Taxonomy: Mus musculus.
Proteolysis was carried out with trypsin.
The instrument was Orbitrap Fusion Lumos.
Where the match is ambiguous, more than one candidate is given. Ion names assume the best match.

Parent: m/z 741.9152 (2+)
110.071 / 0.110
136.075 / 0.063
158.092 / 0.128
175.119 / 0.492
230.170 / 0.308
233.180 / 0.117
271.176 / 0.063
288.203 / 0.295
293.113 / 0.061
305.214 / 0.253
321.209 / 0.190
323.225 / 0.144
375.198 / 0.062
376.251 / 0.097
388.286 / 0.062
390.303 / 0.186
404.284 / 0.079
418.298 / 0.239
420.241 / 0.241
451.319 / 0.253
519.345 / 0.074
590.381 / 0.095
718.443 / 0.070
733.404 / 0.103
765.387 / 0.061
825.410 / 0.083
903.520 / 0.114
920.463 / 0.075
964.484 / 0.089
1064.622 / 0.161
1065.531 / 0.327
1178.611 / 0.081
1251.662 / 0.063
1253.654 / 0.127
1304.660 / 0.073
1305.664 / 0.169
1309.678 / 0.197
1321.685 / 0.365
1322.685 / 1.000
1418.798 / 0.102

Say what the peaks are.
136.075 is immonium Y, 158.092 is y1-17, 175.119 is y1, 271.176 is y2-17, 288.203 is y2, 305.214 is whole tag, 390.303 is a1, 418.298 is b1, 519.345 is b2, 590.381 is b3, 718.443 is b4, 733.404 is p-17(2+), 765.387 is y6, 903.520 is b6, 964.484 is y8, 1065.531 is y9

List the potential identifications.
[TMTpro]-ITAQGQYELR 0.99

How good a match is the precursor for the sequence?
The computed m/z is 741.9154; the error is therefore -0.3 ppm.

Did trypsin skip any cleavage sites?
The peptide contains none.